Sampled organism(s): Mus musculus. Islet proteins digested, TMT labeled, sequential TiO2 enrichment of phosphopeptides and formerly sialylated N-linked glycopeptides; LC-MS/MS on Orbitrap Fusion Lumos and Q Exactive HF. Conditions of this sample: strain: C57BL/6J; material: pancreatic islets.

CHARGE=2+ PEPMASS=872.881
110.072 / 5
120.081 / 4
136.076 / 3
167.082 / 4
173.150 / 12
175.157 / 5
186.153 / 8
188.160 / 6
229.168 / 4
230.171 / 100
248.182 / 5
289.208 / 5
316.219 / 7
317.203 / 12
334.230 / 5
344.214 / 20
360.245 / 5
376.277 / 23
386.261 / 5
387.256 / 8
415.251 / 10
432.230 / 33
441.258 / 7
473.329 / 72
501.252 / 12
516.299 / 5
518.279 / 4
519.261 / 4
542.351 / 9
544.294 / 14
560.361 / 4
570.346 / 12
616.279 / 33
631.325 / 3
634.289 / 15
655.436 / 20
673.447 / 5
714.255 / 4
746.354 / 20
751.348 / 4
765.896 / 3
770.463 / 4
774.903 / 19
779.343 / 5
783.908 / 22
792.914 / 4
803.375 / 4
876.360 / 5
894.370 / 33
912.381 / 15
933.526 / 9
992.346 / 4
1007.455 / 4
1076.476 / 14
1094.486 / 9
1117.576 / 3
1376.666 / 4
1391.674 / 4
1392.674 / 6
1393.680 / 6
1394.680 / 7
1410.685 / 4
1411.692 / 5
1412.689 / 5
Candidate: (tmt)-SDS(ph)DYDLS(ph)PK(tmt) (99%)
Modifications: a TMT 6/10/11-plex tag on the N-terminus, phosphorylation on S3, phosphorylation on S8 and a TMT 6/10/11-plex tag on K10
Calculated monoisotopic mass: 1743.7411 Da
Explained intensity: 53%
Protein match: 3',5'-cyclic-AMP phosphodiesterase 4D (Pde4d, Q01063)
Protein positions: 134-143
Species: Mus musculus
Precursor neutral mass: 1743.747 Da
Order not fixed by the main ion series: S3-D4, Y5-D6, L7-S8
Peaks accounted for:
110.072 / 5 "?"
120.081 / 4 "?"
136.076 / 3 "Y immonium"
167.082 / 4 "?"
173.150 / 12 "?"
175.157 / 5 "?"
186.153 / 8 "?"
188.160 / 6 "?"
229.168 / 4 "?"
230.171 / 100 "whole tag"
248.182 / 5 "?"
289.208 / 5 "a1"
316.219 / 7 "?"
317.203 / 12 "b1"
334.230 / 5 "?"
344.214 / 20 "?"
360.245 / 5 "?"
376.277 / 23 "y1"
386.261 / 5 "?"
387.256 / 8 "?"
415.251 / 10 "?"
432.230 / 33 "b2"
441.258 / 7 "?"
473.329 / 72 "y2"
501.252 / 12 "b3-H3PO4"
516.299 / 5 "?"
518.279 / 4 "?"
519.261 / 4 "?"
542.351 / 9 "y3-H3PO4"
544.294 / 14 "?"
560.361 / 4 "?"
570.346 / 12 "?"
616.279 / 33 "b4-H3PO4"
631.325 / 3 "?"
634.289 / 15 "?"
655.436 / 20 "y4-H3PO4"
673.447 / 5 "?"
714.255 / 4 "b4"
746.354 / 20 "?"
751.348 / 4 "?"
765.896 / 3 "?"
770.463 / 4 "y5-H3PO4"
774.903 / 19 "?"
779.343 / 5 "b5-H3PO4"
783.908 / 22 "?"
792.914 / 4 "?"
803.375 / 4 "?"
876.360 / 5 "?"
894.370 / 33 "b6-H3PO4"
912.381 / 15 "?"
933.526 / 9 "y6-H3PO4"
992.346 / 4 "b6"
1007.455 / 4 "b7-H3PO4"
1076.476 / 14 "?"
1094.486 / 9 "?"
1117.576 / 3 "?"
1376.666 / 4 "?"
1391.674 / 4 "?"
1392.674 / 6 "?"
1393.680 / 6 "?"
1394.680 / 7 "?"
1410.685 / 4 "?"
1411.692 / 5 "?"
1412.689 / 5 "?"